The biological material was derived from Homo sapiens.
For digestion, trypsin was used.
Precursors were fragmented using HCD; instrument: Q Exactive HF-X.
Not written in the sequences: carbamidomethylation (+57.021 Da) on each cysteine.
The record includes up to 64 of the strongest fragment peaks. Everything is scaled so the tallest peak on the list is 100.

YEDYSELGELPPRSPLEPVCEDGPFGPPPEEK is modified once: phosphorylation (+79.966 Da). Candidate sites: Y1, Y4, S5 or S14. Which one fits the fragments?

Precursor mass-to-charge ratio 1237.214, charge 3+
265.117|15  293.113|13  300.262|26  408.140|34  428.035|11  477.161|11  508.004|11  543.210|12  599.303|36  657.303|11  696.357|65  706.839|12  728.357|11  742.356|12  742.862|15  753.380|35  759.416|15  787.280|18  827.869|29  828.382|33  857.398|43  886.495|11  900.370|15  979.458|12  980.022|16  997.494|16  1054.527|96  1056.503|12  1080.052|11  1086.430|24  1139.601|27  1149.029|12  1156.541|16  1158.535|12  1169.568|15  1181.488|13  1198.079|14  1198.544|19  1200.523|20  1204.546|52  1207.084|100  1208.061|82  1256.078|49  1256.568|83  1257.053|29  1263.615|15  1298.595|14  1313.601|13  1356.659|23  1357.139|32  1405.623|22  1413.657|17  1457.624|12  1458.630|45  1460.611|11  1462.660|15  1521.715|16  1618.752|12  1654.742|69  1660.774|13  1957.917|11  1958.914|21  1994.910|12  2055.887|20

Evidence: b6 at 787.280, b9 at 1086.430 and y22(2+) at 1256.078. Fits S14. Does not fit S5. S14 fits b6 at 787.280, b9 at 1086.430 and y22(2+) at 1256.078; the alternative, Y4, fails to. Compatible with b3 at 408.140, b9 at 1086.430 and y22(2+) at 1256.078: S14. Not compatible: Y1. The modification lies on S14, hence YEDYSELGELPPRS[Phospho]PLEPVCEDGPFGPPPEEK.

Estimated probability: 99%
Peak labels: 265.117 a2 | 293.113 b2 | 408.140 b3 | 599.303 y5 | 696.357 y6 | 753.380 y7 | 787.280 b6 | 827.869 y15(2+) | 900.370 b7 | 979.458 b17-H3PO4(2+) | 997.494 y9 | 1054.527 y10 | 1086.430 b9 | 1158.535 y21-H3PO4(2+) | 1169.568 y11 | 1181.488 b10-H2O | 1198.544 y21-H2O(2+) | 1204.546 prec-H3PO4(3+) | 1207.084 y22-H3PO4(2+) | 1256.078 y22(2+) | 1263.615 y23-H3PO4(2+) | 1298.595 y12 | 1356.659 y25-H3PO4(2+) | 1405.623 b24(2+) | 1458.630 y13 | 1618.752 b14-H3PO4 | 1654.742 y15 | 1957.917 b17-H3PO4 | 1958.914 b17-H3PO4 13C | 2055.887 b17